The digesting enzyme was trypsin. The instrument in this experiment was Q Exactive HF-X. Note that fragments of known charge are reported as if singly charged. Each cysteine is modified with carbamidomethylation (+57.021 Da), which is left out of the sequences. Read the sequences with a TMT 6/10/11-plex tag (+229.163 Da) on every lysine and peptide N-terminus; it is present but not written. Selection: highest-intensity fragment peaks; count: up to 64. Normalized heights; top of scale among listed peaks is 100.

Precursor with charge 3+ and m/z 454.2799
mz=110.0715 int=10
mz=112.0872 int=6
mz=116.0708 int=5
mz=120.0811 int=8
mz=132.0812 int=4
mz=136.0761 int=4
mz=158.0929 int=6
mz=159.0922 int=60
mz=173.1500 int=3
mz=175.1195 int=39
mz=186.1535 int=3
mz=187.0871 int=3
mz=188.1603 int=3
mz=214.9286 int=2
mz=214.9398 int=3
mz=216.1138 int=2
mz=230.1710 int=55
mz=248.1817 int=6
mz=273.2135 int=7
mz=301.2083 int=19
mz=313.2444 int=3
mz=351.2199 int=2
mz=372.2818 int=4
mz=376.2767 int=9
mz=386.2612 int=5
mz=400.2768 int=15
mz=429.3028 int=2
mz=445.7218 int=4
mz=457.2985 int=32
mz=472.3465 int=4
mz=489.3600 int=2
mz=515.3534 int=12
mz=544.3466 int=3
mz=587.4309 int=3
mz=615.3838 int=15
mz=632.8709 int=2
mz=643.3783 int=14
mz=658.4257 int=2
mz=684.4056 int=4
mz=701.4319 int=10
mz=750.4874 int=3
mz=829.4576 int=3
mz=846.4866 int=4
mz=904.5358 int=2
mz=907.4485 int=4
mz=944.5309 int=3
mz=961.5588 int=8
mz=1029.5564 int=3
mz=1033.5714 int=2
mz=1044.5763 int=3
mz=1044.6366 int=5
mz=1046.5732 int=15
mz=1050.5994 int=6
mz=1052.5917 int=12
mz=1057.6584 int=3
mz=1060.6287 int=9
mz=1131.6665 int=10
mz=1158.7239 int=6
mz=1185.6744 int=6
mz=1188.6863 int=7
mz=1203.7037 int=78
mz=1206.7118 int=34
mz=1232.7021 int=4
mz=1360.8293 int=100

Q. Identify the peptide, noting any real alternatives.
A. AVGWWKR
Reliability: 99%

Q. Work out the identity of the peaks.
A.
y1+: 175.1195
y4+: 904.5358
y5+: 961.5588
y6+: 1060.6287
b1+: 301.2083
b2+: 400.2768
b3+: 457.2985
b4+: 643.3783
b5+: 829.4576
y1-NH3+: 158.0929
y2-NH3+: 515.3534
y3-NH3+: 701.4319
y3-NH3++: 351.2199
y5-NH3+: 944.5309
a1+: 273.2135
a2+: 372.2818
a3+: 429.3028
a4+: 615.3838
precursor+: 1360.8293
immonium R-NH3: 112.0872
immonium W: 159.0922
intact tag: 230.1710